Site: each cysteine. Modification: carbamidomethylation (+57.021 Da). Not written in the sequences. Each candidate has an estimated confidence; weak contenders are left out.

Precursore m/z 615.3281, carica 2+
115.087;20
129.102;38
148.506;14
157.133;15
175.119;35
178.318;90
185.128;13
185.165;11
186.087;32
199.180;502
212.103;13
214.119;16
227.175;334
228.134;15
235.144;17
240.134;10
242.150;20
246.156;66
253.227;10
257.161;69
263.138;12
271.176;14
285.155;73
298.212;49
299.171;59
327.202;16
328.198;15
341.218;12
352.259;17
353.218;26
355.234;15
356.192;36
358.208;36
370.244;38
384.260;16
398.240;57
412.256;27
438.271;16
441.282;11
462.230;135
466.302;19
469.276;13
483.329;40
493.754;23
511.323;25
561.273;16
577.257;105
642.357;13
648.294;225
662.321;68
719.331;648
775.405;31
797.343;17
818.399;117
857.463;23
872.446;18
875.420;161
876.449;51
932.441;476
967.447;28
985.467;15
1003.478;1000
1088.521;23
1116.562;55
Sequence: LLAGGVAADSEAR
Estimated confidence: 99%
Monoisotopic mass: 1228.6412 Da
Precursor error: +0.4 ppm
Cleavages seen: 11 of 12
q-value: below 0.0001
Stretches of unproven order: S10-E11
Peak annotations:
| m/z | ion |
|---|---|
| 1003.478 | y11 |
| 719.331 | y7 |
| 199.180 | a2 |
| 932.441 | y10 |
| 227.175 | b2 |
| 648.294 | y6 |
| 875.420 | y9 |
| 462.230 | y4 |
| 818.399 | y8 |
| 577.257 | y5 |
| 285.155 | int. AGGV |
| 246.156 | y2 |
| 299.171 | int. LAGG |
| 1116.562 | y12 |
| 298.212 | b3 |
| 483.329 | a6 |
| 175.119 | y1 |
| 186.087 | int. AGG |
| 412.256 | b5 |
| 511.323 | b6 |
| 242.150 | int. LAG |
| 214.119 | int. GGV |
| 384.260 | a5 |
| 157.133 | int. LA-CO |
| 355.234 | b4 |
| 228.134 | int. GVA |
| 985.467 | y11-H2O |
| 185.128 | int. LA |

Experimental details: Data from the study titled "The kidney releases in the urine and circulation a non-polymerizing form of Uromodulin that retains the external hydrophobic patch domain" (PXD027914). Cleaved with trypsin. Fragment ions were generated by HCD.